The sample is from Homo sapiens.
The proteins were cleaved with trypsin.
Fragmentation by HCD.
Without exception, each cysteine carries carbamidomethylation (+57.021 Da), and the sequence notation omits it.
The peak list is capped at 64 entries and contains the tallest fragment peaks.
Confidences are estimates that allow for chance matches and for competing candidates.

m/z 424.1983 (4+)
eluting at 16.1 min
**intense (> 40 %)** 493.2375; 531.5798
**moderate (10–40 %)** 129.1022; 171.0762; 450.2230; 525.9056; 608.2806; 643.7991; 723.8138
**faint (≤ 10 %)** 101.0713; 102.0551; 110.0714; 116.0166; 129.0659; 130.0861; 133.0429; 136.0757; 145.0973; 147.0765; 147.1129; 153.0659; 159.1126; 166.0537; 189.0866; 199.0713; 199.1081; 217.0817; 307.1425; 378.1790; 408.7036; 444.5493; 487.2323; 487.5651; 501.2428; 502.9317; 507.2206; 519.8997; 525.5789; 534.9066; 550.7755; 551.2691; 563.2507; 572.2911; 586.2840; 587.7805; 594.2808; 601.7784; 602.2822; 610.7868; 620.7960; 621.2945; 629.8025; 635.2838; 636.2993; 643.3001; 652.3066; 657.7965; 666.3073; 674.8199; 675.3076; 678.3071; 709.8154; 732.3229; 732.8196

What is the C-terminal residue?
Lysine, written K.

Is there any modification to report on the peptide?
Negative.

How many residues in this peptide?
Residue count: 13.

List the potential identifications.
TDEQRCRLQEACK, 99%

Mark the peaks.
m/z 531.5798: y12+++
m/z 493.2375: y11+++
m/z 129.1022: y1-H2O+
m/z 450.2230: y10+++
m/z 147.1129: y1+
m/z 130.0861: y1-NH3+
m/z 133.0429: imm(C(cam))
m/z 217.0817: b2+
m/z 307.1425: y2+
m/z 189.0866: a2+
m/z 594.2808: b9++
m/z 102.0551: imm(E)
m/z 378.1790: y3+
m/z 101.0713: imm(Q)
m/z 602.2822: y9-NH3++
m/z 199.0713: b2-H2O+
m/z 635.2838: y5+
m/z 507.2206: y4+

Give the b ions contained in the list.
b2 and b9.

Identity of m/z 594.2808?
The ion at m/z 594.2808 is b9++, corresponding to the first 9 residues (TDEQRCRLQ), charge 2+.

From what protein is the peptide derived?
cAMP-dependent protein kinase type II-alpha regulatory subunit (PRKAR2A, P13861), residues 123 to 135.

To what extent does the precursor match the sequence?
Using the theoretical m/z of 424.1991, one obtains an error of -1.8 ppm.